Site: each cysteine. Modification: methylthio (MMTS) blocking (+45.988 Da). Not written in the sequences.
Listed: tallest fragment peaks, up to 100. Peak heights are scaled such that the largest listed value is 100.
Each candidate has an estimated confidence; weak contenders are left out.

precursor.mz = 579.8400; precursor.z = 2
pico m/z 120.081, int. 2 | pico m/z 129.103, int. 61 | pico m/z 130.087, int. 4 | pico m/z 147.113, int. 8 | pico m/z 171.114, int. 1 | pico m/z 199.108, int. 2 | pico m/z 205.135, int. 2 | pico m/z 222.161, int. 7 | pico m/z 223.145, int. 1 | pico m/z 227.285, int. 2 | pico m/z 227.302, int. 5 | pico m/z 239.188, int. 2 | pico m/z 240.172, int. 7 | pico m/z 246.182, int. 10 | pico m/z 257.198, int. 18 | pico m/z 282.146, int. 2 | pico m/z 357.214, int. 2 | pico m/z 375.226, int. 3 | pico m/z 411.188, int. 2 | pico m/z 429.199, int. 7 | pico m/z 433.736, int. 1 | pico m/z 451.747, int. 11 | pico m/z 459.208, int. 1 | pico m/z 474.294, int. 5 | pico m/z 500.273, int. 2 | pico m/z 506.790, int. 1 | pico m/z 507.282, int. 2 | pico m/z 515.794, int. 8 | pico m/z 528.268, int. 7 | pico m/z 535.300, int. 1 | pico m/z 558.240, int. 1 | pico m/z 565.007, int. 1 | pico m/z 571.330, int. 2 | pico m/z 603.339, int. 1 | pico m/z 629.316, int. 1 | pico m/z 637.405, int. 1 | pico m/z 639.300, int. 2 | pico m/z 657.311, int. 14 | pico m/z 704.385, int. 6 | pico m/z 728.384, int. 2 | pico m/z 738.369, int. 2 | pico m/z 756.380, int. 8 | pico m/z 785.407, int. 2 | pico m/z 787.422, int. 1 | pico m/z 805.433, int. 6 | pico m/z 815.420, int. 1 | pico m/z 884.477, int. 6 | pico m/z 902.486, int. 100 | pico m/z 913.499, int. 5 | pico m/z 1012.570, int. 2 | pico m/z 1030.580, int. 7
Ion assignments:
y1 +K 147.113
y2 +V 246.182
y3 +E 375.226
y4 +V 474.294
y5 +E 603.339
y6 +T 704.385
y7 +T 805.433
y8 +P 902.486
y8++ 451.747
y9 +K 1030.580
y9++ 515.794
b2 +KK 257.198
b8 913.499
b9 +V 1012.570
b9++ 506.790
y1-H2O 129.103
y1-NH3 130.087
y3-H2O 357.214
y7-H2O 787.422
y8-H2O 884.477
y9-NH3++ 507.282
b2-H2O 239.188
b2-NH3 240.172
precursor-NH3++ 571.330
PT-CO internal 171.114
PT internal 199.108
PTTE internal 429.199
TEVE internal 459.208
PTTEV internal 528.268
PTTEVE internal 657.311
Candidate sequences:
1) KKPTTEVEVK (99%)
Mods: none; Chemical formula: C51H91N13O17; Explained intensity: 87%; Bond coverage: 9 of 9; Organism: Arabidopsis thaliana; Observed mass: 1157.665 Da

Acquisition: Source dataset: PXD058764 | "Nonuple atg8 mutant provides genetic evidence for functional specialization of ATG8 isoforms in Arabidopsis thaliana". Sample from Arabidopsis thaliana. Recorded for this sample: strain: Col-0; material: seedlings, 7-day-old; extract: streptavidin pull-down of biotinylated proteins, on-bead trypsin digest. Proteolysis was carried out with trypsin. Acquisition details: instrument Orbitrap Exploris 480, fragmentation HCD.